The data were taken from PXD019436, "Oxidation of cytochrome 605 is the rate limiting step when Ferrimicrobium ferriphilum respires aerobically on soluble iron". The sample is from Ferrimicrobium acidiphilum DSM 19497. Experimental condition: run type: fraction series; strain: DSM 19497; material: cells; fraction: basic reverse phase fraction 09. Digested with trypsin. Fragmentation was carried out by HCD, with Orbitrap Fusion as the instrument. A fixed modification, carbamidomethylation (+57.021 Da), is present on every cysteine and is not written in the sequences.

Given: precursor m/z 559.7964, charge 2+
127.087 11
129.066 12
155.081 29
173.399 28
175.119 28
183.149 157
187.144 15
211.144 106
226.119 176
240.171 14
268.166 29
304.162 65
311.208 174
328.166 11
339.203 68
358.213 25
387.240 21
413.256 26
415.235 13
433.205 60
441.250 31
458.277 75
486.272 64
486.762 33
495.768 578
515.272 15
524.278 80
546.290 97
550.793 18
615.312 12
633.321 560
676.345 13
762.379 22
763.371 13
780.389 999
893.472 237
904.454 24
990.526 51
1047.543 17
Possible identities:
#1 AGPLFSLEER (99%)
Mods: none
Calculated mass: 1117.5768 Da
Mass error: +1.3 ppm
Share of listed intensity explained: 95%
Bond coverage: 9 of 9
Protein: Phosphopantetheine adenylyltransferase (coaD, A0A0D8FVQ4)
Residues: 42-51
Neutral mass: 1117.578 Da
Peak assignments:
127.087	GP-CO internal
129.066	b2
155.081	GP internal
175.119	y1
183.149	PL-CO internal
211.144	PL internal
226.119	b3
268.166	GPL internal
304.162	y2
311.208	a4
339.203	b4
358.213	PLF internal
415.235	GPLF internal
433.205	y3
458.277	a5
486.272	b5
486.762	y8-H2O^2+
495.768	y8^2+
515.272	y9-H2O^2+
524.278	y9^2+
546.290	y4
550.793	precursor-H2O^2+
615.312	y5-H2O
633.321	y5
762.379	y6-H2O
763.371	y6-NH3
780.389	y6
893.472	y7
990.526	y8
1047.543	y9